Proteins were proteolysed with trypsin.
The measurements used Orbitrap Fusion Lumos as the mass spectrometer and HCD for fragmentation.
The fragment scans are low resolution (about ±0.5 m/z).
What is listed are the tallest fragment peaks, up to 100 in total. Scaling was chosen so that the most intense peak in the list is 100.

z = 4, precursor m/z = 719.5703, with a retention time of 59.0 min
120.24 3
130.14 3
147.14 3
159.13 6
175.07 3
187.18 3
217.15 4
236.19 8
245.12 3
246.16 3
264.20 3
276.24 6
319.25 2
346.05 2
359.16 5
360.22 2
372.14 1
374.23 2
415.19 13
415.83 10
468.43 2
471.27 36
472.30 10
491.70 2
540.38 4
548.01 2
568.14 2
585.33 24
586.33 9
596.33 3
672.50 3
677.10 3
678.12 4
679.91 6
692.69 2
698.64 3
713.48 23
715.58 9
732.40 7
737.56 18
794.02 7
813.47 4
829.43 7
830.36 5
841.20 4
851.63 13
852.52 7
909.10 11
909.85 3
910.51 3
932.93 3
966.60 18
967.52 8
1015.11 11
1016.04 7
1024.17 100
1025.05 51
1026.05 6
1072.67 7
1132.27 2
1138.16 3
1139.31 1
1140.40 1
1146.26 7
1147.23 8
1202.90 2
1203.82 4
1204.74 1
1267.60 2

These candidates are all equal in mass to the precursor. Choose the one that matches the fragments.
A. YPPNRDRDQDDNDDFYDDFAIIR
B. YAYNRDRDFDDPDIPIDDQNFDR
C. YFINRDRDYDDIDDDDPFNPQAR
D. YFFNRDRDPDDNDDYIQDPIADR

Choice C, YFINRDRDYDDIDDDDPFNPQAR. Tally of matched b and y ions: 5 for A, 7 for B, 24 for C and 4 for D.

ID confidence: high
Fragment assignments:
mz,ion
120.24,imm F
175.07,y1
236.19,y4^2
246.16,y2
374.23,y3
415.19,y7^2
471.27,y4
472.30,y4+i
585.33,y5
586.33,y5+i
679.91,b10^2
732.40,y6
737.56,b11^2
794.02,b12^2
829.43,y7
851.63,b13^2
909.10,b14^2
966.60,b15^2
1015.11,b16-H2O^2
1024.17,b16^2
1072.67,b17^2
1146.26,b18^2